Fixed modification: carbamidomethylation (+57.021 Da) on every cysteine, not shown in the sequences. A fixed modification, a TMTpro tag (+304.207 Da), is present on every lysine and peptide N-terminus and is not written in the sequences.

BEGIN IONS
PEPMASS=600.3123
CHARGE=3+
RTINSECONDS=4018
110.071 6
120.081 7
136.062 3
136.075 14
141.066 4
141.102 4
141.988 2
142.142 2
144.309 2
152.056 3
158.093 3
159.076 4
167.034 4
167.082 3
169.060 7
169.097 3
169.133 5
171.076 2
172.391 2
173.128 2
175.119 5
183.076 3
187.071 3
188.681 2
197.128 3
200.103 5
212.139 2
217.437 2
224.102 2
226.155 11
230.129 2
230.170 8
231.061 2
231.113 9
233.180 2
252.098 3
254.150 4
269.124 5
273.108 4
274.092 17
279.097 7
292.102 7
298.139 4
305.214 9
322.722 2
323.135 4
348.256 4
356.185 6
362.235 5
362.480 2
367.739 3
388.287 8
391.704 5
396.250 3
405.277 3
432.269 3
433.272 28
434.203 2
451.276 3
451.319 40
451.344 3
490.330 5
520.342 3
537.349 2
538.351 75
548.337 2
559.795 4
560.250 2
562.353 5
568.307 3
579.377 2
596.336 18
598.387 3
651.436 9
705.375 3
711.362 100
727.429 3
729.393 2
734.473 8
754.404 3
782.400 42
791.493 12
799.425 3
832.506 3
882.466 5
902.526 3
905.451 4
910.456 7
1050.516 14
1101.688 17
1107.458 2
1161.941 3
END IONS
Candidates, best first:
1. GAYDAQGT(+79.97)LSK (prob. 99%)
Calculated mass: 1797.9159 Da | Precursor error: -0.5 ppm | Bond coverage: 9 of 10 | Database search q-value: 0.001 | From protein: Myelin basic protein (Mbp, P02688) | Position in protein: 167-177 | Observed mass: 1797.915 Da | Order taken from the database: G7-T8
Matched peaks: [(136.075, "Imm-Y"), (159.076, "int(DA-CO)"), (187.071, "int(DA)"), (200.103, "int(AQ)"), (279.097, "int(YD)"), (305.214, "whole tag"), (362.235, "b1"), (367.739, "y4-H3PO4²⁺"), (396.250, "y5-H3PO4²⁺"), (405.277, "a2"), (433.272, "b2"), (451.319, "y1"), (520.342, "y2-H2O"), (538.351, "y2"), (596.336, "b3"), (651.436, "y3"), (711.362, "b4"), (734.473, "y4-H3PO4"), (754.404, "a5"), (782.400, "b5"), (791.493, "y5-H3PO4"), (882.466, "a6"), (910.456, "b6"), (1050.516, "b8-H3PO4")]

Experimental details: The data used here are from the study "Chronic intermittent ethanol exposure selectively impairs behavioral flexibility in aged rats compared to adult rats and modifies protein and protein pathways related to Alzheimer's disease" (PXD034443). The biological material was derived from Rattus norvegicus. The sample: material: hippocampus; time: aged (70 weeks old at start); extract: phosphopeptide enrichment; tmt mix: ethanol gavage and water gavage rats; fraction: 11. Protease for the digest: trypsin. Instrument: Q Exactive HF.